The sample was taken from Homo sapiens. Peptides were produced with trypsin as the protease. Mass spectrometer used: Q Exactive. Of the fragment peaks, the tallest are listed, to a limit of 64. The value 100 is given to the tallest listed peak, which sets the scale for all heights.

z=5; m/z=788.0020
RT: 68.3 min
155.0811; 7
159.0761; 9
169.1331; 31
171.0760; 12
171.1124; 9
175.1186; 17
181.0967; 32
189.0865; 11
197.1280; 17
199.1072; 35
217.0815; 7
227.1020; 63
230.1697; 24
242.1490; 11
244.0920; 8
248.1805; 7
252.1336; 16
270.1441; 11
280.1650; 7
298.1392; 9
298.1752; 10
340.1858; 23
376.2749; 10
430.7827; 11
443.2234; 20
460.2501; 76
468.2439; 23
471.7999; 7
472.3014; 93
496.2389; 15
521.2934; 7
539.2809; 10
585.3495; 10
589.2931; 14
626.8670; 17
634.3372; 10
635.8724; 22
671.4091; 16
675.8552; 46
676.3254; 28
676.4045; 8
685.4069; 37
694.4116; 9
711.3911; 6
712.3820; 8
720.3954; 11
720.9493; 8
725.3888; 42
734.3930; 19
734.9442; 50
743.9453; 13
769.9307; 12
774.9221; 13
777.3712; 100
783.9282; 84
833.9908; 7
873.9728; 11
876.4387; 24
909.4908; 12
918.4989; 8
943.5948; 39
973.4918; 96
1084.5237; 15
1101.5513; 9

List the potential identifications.
(tmt)-SSVK(tmt)T(ph)PETVVPTAPELQASASTDQPVTSEPTSR [85%] / (tmt)-SS(ph)VK(tmt)TPETVVPTAPELQASASTDQPVTSEPTSR [5%] / (tmt)-S(ph)SVK(tmt)TPETVVPTAPELQASASTDQPVTSEPTSR [5%]
Positional isomers that this scan does not fully resolve.

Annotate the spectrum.
777.3712  y7
973.4918  y9
472.3014  b5-H3PO4 2+
783.9282  b10 2+
460.2501  y4
227.1020  int. PE
734.9442  b10-H3PO4 2+
675.8552  b8-H2O 2+
725.3888  b9-H2O 2+
943.5948  b5-H3PO4
685.4069  b9-H3PO4 2+
199.1072  int. PT
181.0967  int. PT-H2O
169.1331  int. VP-CO
676.3254  y6
876.4387  y8
230.1697  intact tag
340.1858  int. PEL
468.2439  int. PELQ
635.8724  b8-H3PO4 2+
443.2234  y4-NH3
734.3930  b9 2+
175.1186  y1
197.1280  int. VP
252.1336  int. PTA-H2O
1084.5237  y10-NH3
496.2389  int. PTAPE
589.2931  y5
774.9221  b10-H2O 2+
171.0760  int. ST-H2O
909.4908  b13-H2O 2+
873.9728  b12-H2O 2+
189.0865  int. ST
242.1490  int. LQ
270.1441  int. PTA
430.7827  b4 2+
539.2809  int. K(tmt)T(ph)
634.3372  b7 2+
585.3495  b7-H3PO4 2+
298.1752  int. VPT
1101.5513  y10
159.0761  int. AS
298.1392  int. APE
171.1124  int. PT-CO
244.0920  int. DQ
918.4989  b13 2+
217.0815  int. TD
280.1650  int. VPT-H2O
521.2934  b5 2+
833.9908  b12-H3PO4 2+

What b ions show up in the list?
b4, b5, b7, b9, b10 and b13.

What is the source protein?
Mediator of DNA damage checkpoint protein 1 (MDC1, Q14676), residues 1481 to 1513.